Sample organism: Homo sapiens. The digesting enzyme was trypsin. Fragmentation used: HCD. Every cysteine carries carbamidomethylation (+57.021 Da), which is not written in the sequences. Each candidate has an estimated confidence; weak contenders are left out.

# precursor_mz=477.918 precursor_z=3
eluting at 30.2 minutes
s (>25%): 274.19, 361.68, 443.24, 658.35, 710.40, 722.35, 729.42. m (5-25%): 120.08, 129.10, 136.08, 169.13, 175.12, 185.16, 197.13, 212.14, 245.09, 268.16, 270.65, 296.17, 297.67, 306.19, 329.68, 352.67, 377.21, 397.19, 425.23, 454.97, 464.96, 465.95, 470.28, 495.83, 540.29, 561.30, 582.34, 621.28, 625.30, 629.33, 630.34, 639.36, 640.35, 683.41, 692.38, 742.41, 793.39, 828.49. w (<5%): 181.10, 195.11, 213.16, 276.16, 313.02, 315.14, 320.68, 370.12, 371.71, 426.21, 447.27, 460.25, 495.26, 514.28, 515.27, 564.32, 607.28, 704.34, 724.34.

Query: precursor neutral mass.
The m/z less the proton mass (1.00728), all multiplied by 3, is 1430.732 Da.

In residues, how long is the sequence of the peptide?
The peptide has 12 residues.

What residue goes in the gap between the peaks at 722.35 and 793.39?
The spacing comes out at 71.04. That corresponds to alanine (A), residue mass 71.04.

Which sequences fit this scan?
KWQPVAPM[Oxidation]TTTR
Match probability: 99%

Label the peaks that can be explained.
int(PV-CO) = 169.13; y1+ = 175.12; int(PV) = 197.13; int(PM[Oxidation]) = 245.09; int(PVA) = 268.16; b4++ = 270.65; y2+ = 276.16; int(WQ) = 315.14; y6-CH4SO++ = 329.68; y6-H2O++ = 352.67; y6++ = 361.68; y3+ = 377.21; y7++ = 397.19; b3-H2O+ = 425.23; b3-NH3+ = 426.21; b3+ = 443.24; y4-H2O+ = 460.25; y9++ = 495.26; b4+ = 540.29; y5-H2O+ = 607.28; y5+ = 625.30; b5+ = 639.36; y6-CH4SO+ = 658.35; b6-H2O+ = 692.38; y6-H2O+ = 704.34; b6+ = 710.40; y6+ = 722.35; y7+ = 793.39

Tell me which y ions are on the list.
y1, y2, y3, y5, y6, y7 and y9.